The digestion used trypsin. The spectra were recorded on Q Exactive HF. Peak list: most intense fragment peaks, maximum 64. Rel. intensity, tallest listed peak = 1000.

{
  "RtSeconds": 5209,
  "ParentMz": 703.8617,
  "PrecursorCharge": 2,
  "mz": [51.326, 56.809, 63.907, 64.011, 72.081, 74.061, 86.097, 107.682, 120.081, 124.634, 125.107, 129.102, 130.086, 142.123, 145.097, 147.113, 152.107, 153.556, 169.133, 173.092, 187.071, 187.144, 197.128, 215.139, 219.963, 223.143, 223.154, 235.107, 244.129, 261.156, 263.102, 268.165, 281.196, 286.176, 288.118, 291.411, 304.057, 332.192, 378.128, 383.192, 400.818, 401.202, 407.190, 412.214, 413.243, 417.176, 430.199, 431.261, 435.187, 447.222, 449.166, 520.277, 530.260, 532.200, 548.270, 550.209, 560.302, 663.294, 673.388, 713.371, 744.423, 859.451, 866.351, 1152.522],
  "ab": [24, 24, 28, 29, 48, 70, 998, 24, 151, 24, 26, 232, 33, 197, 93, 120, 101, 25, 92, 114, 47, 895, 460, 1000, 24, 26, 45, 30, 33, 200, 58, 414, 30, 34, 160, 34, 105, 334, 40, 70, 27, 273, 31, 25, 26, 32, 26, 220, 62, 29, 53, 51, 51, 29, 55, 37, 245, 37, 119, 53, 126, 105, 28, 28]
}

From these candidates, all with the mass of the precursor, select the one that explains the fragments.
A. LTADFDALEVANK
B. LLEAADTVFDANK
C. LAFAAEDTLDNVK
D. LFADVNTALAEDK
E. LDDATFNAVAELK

LTADFDALEVANK, listed as A. The b and y ions that match come to 13 for A, 4 for B, 2 for C, 4 for D and 3 for E.

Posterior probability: 99%
Matched peaks: b2 = 215.139; immonium L/I = 86.097; a2 = 187.144; b2-H2O = 197.128; b3-H2O = 268.165; y3 = 332.192; b4 = 401.202; y5 = 560.302; y1-H2O = 129.102; y4 = 431.261; y2 = 261.156; int(TAD) = 288.118; immonium F = 120.081; y7 = 744.423; y1 = 147.113; y6 = 673.388; int(TA) = 173.092; y8 = 859.451; int(TA-CO) = 145.097; immonium T = 74.061; b4-H2O = 383.192; int(TADF) = 435.187; int(DF) = 263.102; b5 = 548.270; int(ADFD) = 449.166; a5 = 520.277; b5-H2O = 530.260; immonium V = 72.081; int(AD) = 187.071; int(DFD) = 378.128; b6 = 663.294; b3 = 286.176; y1-NH3 = 130.086; y2-NH3 = 244.129; int(DF-CO) = 235.107; int(FDAL) = 447.222